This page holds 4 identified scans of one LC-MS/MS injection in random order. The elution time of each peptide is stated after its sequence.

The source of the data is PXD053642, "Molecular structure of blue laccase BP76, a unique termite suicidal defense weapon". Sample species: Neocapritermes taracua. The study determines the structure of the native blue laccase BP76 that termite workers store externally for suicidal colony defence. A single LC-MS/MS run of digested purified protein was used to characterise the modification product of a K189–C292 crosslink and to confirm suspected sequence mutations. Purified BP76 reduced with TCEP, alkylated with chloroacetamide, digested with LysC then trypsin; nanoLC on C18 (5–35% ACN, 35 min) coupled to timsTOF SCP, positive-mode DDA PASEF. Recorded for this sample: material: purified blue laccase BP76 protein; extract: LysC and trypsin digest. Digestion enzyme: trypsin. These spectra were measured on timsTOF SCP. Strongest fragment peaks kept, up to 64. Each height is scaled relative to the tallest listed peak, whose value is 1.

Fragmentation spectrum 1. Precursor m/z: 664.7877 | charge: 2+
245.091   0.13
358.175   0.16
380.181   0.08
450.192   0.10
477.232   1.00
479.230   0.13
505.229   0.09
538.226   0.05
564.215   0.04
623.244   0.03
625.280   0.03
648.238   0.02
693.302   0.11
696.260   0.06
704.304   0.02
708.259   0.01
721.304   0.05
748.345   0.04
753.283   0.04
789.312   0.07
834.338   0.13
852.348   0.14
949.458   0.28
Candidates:
  GTQYMDGVPM[Oxidation]LT (confidence 99%)
Fragment ions: int PM[Oxidation] at 245.09, int PM[Oxidation]L at 358.18, y3 at 380.18, b4 at 450.19, y4 at 477.23, b6 at 696.26, y7 at 748.35, b7 at 753.28, b8-H2O at 834.34, b8 at 852.35
RT (min): 34.6

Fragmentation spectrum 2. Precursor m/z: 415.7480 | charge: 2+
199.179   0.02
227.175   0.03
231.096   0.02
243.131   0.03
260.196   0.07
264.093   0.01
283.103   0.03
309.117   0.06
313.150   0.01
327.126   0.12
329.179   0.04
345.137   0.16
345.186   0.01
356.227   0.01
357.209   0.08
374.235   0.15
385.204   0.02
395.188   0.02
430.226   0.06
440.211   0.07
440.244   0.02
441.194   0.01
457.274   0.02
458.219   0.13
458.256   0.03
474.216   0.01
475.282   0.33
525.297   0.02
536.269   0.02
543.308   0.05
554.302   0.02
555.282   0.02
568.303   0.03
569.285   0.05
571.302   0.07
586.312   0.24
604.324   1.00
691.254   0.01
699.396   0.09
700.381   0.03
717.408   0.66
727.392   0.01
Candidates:
  LLETNLK (confidence 99%)
Fragment ions: a2 at 199.18, b2 at 227.18, int ET at 231.10, int LE at 243.13, y2 at 260.20, int ETN-H2O at 327.13, int TNL at 329.18, int ETN at 345.14, y3-H2O at 356.23, y3-NH3 at 357.21, y3 at 374.24, y4-H2O at 457.27, int LETN at 458.22, y4-NH3 at 458.26, y4 at 475.28, a5 at 543.31, b5 at 571.30, y5-H2O at 586.31, y5 at 604.32, y6-H2O at 699.40, y6-NH3 at 700.38, y6 at 717.41
RT (min): 21.6

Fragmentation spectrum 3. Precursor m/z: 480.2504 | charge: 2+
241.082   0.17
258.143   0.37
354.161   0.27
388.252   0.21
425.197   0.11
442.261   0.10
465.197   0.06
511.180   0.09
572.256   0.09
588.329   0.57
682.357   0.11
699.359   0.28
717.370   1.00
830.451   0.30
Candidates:
  ELEEALQK (confidence 99%)
Fragment ions: y2-NH3 at 258.14, b3-H2O at 354.16, y3 at 388.25, y4-NH3 at 442.26, b5 at 572.26, y5 at 588.33, y6-H2O at 699.36, y6 at 717.37, y7 at 830.45
RT (min): 28.7

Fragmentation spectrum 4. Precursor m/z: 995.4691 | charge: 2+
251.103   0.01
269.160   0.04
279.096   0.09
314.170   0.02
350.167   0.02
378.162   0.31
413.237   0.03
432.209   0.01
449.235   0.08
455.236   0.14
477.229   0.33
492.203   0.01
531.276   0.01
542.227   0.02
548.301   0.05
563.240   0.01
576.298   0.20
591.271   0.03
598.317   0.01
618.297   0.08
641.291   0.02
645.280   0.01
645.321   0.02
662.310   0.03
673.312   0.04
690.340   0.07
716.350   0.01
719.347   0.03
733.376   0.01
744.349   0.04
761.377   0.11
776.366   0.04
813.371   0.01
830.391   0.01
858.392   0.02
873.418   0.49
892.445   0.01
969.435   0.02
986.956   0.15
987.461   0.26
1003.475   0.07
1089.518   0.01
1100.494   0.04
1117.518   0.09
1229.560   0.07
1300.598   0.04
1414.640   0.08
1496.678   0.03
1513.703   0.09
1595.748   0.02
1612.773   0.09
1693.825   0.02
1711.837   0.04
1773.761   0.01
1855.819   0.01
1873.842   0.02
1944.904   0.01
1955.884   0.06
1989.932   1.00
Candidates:
  YDVVVNANQNPGTYWIH (confidence 99%)
Fragment ions: a2 at 251.10, y2 at 269.16, b2 at 279.10, int DVV at 314.17, a3 at 350.17, b3 at 378.16, int DVVV at 413.24, a4 at 449.24, y3 at 455.24, b4 at 477.23, a5 at 548.30, b5 at 576.30, y4 at 618.30, b6-NH3 at 673.31, b6 at 690.34, y5 at 719.35, b7-NH3 at 744.35, b7 at 761.38, y6 at 776.37, b8-NH3 at 858.39, y7 at 873.42, parent-NH3++ at 986.96, y8 at 987.46, b9 at 1003.48, a10 at 1089.52, b10-NH3 at 1100.49, b10 at 1117.52, y10 at 1229.56, y11 at 1300.60, y12 at 1414.64, y13-NH3 at 1496.68, y13 at 1513.70, y14-NH3 at 1595.75, y14 at 1612.77, y15-H2O at 1693.83, y15 at 1711.84, parent at 1989.93
RT (min): 37.2